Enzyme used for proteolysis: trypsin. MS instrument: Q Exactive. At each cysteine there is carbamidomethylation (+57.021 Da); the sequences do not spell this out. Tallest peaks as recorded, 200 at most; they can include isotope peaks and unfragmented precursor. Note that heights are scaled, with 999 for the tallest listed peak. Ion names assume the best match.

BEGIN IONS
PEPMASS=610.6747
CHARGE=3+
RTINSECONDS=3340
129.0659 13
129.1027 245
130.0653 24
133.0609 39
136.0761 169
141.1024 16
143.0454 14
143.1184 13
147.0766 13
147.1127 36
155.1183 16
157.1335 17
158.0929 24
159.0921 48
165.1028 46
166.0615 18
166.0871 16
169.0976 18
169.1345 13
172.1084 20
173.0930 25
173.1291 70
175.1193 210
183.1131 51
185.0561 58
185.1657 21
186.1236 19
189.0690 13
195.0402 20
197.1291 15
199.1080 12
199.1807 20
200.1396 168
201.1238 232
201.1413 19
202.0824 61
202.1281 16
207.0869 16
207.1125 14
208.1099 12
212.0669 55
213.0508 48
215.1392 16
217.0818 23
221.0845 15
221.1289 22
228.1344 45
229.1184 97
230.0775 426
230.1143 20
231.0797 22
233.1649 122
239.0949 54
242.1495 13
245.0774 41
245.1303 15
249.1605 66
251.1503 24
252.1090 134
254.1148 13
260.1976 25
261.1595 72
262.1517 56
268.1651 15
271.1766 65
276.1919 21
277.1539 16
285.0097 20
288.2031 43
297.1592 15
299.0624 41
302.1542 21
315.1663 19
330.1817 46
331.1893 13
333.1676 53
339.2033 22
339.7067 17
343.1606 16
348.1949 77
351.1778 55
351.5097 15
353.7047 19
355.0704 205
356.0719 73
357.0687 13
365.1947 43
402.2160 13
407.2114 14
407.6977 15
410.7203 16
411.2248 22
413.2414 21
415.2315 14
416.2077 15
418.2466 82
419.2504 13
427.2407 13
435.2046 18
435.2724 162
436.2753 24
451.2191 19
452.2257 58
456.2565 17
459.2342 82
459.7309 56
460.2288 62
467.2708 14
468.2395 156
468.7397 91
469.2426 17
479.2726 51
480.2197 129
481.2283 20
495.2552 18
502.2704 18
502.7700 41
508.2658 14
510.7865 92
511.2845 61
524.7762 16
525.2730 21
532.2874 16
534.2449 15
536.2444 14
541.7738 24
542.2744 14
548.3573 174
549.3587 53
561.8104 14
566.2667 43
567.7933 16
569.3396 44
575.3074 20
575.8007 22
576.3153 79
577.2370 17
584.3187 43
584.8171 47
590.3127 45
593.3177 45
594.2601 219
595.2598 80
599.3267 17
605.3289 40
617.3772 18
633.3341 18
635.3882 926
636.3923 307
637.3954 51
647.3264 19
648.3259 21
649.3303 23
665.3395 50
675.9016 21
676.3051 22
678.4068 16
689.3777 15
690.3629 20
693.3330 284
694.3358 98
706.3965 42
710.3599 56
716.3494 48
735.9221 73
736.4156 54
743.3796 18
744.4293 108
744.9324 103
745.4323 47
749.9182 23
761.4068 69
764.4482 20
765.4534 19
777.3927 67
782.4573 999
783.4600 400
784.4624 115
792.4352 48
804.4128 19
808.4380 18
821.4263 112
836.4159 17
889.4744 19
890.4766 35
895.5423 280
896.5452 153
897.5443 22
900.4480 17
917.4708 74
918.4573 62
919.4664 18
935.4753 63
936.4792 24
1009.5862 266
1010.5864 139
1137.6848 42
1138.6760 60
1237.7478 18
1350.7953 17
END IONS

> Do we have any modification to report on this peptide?
No modification to report.

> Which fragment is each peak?
175.12 y1
288.20 y2
435.27 y3
548.36 y4
635.39 y5
782.46 y6
895.54 y7
1009.59 y8
1137.68 y9
569.34 y9++
1350.80 y11
675.90 y11++
744.43 y12++
230.08 b2
343.16 b3
480.22 b4
594.26 b5
693.33 b6
821.43 b7
935.48 b8
468.24 b8++
524.78 b9++
158.09 y1-NH3
271.18 y2-NH3
418.25 y3-NH3
617.38 y5-H2O
764.45 y6-H2O
735.92 y12-NH3++
212.07 b2-H2O
213.05 b2-NH3
577.24 b5-NH3
676.31 b6-NH3
402.22 b7-H2O++
459.23 b8-H2O++
202.08 a2
315.17 a3
452.23 a4
566.27 a5
665.34 a6
173.13 SI-CO internal
183.11 SI-H2O internal
200.14 NI-CO internal
201.12 SI internal
228.13 NI internal
233.16 IF-CO internal
251.15 IH internal
252.11 HN internal
261.16 IF internal
330.18 IFS-H2O internal
348.19 IFS internal
351.18 HNV internal
365.19 NIH internal
456.26 NVKN internal
479.27 HNVK internal
201.14 NI-CO internal isotope
202.13 SI internal isotope
231.08 b2 isotope
419.25 y3-NH3 isotope
436.28 y3 isotope
468.74 b8++ isotope
469.24 b8++ 2nd isotope
525.27 b9++ isotope
549.36 y4 isotope
595.26 b5 isotope
636.39 y5 isotope
637.40 y5 2nd isotope
694.34 b6 isotope
744.93 y12++ isotope
745.43 y12++ 2nd isotope
765.45 y6-H2O isotope
783.46 y6 isotope
784.46 y6 2nd isotope
896.55 y7 isotope
897.54 y7 2nd isotope
936.48 b8 isotope
1010.59 y8 isotope

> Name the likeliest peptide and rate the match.
DNIHNVKNIFSIFLR (near certain)

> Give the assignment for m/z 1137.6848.
At m/z 1137.6848 the ion is y9, which denotes the last 9 residues (KNIFSIFLR), charge 1+.

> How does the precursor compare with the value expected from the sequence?
Calculation gives m/z 610.6722, hence an error of +4.1 ppm.

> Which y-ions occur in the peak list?
y1, y2, y3, y4, y5, y6, y7, y8, y9, y11 and y12.